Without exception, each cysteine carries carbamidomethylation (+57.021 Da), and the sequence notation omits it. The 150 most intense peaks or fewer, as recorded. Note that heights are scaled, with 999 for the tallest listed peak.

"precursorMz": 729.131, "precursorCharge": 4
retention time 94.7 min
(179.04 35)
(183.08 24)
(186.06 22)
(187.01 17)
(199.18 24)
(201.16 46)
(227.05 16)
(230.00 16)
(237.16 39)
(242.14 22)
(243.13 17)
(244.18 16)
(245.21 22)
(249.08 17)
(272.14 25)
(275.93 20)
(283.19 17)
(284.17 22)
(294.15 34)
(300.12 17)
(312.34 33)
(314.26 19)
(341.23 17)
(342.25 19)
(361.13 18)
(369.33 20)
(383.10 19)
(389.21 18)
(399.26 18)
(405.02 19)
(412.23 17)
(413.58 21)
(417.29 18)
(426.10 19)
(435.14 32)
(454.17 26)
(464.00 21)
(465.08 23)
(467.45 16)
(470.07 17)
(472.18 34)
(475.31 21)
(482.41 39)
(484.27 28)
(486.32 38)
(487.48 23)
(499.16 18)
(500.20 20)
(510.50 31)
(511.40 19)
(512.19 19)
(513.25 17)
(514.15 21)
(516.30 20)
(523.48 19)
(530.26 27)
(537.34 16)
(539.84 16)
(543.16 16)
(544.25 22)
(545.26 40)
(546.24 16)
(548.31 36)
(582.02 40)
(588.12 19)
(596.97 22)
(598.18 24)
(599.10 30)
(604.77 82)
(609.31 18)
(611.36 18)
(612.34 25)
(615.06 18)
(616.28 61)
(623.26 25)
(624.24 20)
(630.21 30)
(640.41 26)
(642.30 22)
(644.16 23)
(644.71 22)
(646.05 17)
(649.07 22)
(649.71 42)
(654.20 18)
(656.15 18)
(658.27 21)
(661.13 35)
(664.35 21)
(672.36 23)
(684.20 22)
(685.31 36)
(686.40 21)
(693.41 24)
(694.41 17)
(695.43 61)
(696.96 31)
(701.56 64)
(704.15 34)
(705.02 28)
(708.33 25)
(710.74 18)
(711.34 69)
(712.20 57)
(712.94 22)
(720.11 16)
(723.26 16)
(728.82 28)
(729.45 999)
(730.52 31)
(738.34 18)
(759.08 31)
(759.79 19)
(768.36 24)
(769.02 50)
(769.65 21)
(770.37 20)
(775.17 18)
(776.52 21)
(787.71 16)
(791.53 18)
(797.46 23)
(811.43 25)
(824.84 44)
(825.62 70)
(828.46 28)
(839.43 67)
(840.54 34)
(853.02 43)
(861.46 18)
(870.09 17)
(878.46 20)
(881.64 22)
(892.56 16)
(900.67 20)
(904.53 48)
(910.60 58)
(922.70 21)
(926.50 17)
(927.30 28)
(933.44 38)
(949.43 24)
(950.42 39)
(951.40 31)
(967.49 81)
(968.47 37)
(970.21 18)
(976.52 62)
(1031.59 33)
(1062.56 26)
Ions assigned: 967.49 is y8 | 839.43 is y7 | 968.47 is y8 iso1 | 685.31 is b7 | 294.15 is y2 | 840.54 is y7 iso1 | 696.96 is b14++ | 510.50 is y4 | 623.26 is y5 | 186.06 is b2 | 686.40 is b7 iso1 | 738.34 is y6 | 283.19 is b3
Proposed peptide: NAPPSFAVAVTHEAISQLLQTDLSEFK - almost certain
Theoretical neutral mass: 2912.4920 Da
Intensity explained: 9%
Cleavages seen: 10 of 26
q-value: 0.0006
From protein: Protein phosphatase 1F (Ppm1f, Q8CGA0)
Location: 69-95
Species: Mus musculus
Measured neutral mass: 2912.495 Da
Order not fixed by the main ion series: N1-A2, P4-A7, V8-A14, I15-L19, S24-E25, F26-K27

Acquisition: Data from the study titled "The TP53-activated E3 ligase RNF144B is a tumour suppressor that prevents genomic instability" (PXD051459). The sample was prepared from Mus musculus. Sample details: material: oncogene-expressing (E1A, HRas G12V) mouse embryonic fibroblasts; genotype: control shRNA (Renilla); medium: DMEM with 10% FBS. Enzymatic digestion was performed using trypsin. Recorded with HCD fragmentation (instrument: Orbitrap Eclipse). Low-resolution MS/MS; allow 0.5 m/z on fragment masses.